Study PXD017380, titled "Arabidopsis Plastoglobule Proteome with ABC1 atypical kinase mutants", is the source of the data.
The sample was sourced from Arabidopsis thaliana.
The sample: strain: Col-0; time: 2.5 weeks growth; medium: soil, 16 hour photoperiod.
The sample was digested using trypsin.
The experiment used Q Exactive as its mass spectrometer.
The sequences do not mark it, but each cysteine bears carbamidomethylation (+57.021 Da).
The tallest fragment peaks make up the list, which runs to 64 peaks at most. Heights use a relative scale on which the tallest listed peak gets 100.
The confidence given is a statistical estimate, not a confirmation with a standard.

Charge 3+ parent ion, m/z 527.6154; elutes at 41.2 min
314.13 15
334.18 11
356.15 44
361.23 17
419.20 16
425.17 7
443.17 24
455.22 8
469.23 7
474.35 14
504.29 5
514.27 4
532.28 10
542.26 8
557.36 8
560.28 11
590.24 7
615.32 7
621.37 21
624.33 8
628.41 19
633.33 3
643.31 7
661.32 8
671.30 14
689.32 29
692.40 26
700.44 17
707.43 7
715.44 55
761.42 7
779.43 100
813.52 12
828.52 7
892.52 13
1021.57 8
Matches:
- VFSPEEISAM(ox)ILTK, 90%
Chemical formula: C71H117N15O23S
Calculated mass: 1579.8167 Da
Backbone bonds with an ion: 6 of 13
Assigned peaks: 334.18: b3 | 419.20: int(ISAM(ox)) | 469.23: int(PEEI) | 532.28: a5 | 542.26: b5-18 | 560.28: b5 | 615.32: y11-18^2 | 621.37: y5 | 624.33: y11^2 | 628.41: y6-64 | 661.32: a6 | 671.30: b6-18 | 689.32: b6 | 692.40: y6 | 715.44: y7-64 | 761.42: y7-18 | 779.43: y7 | 828.52: y8-64 | 892.52: y8 | 1021.57: y9